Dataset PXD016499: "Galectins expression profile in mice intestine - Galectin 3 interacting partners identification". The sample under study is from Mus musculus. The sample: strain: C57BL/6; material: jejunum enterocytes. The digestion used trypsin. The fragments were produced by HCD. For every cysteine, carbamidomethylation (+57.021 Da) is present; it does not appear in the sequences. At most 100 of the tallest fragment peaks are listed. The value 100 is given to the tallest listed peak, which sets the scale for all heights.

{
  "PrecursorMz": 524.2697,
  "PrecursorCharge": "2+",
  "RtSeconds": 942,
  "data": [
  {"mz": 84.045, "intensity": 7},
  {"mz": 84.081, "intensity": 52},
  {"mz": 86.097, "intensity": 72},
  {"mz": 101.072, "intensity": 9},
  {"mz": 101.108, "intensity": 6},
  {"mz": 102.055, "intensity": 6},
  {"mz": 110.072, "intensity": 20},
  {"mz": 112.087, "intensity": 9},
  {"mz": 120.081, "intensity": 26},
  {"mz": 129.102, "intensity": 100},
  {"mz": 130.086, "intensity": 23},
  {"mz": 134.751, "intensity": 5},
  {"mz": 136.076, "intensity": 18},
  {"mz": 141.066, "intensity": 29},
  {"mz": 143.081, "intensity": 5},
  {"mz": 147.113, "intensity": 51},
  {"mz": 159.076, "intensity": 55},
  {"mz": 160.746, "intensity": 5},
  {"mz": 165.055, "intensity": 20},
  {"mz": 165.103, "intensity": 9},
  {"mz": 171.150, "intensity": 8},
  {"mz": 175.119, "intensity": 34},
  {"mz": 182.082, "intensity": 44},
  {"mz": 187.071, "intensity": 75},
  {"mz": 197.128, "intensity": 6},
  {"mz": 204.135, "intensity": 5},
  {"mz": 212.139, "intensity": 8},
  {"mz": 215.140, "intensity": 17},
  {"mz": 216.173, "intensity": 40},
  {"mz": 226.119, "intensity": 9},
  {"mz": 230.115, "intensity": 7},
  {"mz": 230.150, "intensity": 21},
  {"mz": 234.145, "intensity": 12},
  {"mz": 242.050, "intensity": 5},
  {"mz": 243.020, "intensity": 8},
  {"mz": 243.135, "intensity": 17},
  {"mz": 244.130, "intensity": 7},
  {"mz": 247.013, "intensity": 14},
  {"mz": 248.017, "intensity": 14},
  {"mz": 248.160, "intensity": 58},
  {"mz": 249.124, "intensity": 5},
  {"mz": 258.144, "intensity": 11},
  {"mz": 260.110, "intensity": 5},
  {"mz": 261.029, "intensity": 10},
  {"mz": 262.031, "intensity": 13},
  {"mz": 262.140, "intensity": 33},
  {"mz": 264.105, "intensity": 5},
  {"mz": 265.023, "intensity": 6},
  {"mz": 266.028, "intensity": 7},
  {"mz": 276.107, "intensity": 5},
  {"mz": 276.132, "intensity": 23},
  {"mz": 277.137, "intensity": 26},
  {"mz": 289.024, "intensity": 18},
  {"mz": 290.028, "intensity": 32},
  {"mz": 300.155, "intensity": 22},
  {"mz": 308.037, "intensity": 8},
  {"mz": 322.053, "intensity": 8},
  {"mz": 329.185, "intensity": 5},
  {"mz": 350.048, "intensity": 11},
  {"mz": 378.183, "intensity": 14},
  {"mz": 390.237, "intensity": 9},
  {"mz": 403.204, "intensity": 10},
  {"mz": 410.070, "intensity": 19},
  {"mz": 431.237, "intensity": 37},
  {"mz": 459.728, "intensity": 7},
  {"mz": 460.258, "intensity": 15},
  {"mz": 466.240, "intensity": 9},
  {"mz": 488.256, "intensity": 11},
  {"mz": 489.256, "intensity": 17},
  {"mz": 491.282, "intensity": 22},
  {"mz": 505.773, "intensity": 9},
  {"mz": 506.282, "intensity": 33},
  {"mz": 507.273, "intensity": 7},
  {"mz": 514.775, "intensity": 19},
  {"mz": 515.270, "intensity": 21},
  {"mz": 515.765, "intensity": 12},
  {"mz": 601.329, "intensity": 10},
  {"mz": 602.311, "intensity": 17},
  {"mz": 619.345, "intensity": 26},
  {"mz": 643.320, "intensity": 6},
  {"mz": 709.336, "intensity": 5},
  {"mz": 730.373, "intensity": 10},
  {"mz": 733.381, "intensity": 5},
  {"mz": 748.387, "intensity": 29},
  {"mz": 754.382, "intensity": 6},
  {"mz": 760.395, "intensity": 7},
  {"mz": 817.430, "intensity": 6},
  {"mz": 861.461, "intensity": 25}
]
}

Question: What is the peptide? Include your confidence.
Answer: GELEQTKDK [0.99]

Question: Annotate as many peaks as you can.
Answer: 147.113 is y1, 262.140 is y2, 390.237 is y3, 491.282 is y4, 619.345 is y5, 748.387 is y6, 861.461 is y7, 431.237 is y7++, 187.071 is b2, 300.155 is b3, 129.102 is y1-H2O, 130.086 is y1-NH3, 244.130 is y2-H2O, 601.329 is y5-H2O, 602.311 is y5-NH3, 730.373 is y6-H2O, 159.076 is a2, 515.270 is parent-H2O++, 84.045 is imm E-H2O, 84.081 is imm K-NH3, 86.097 is imm L/I, 101.072 is imm Q, 101.108 is imm K, 102.055 is imm E

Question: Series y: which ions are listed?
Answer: y1, y2, y3, y4, y5, y6 and y7.

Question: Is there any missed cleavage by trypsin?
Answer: Count: 1. Location: after K7.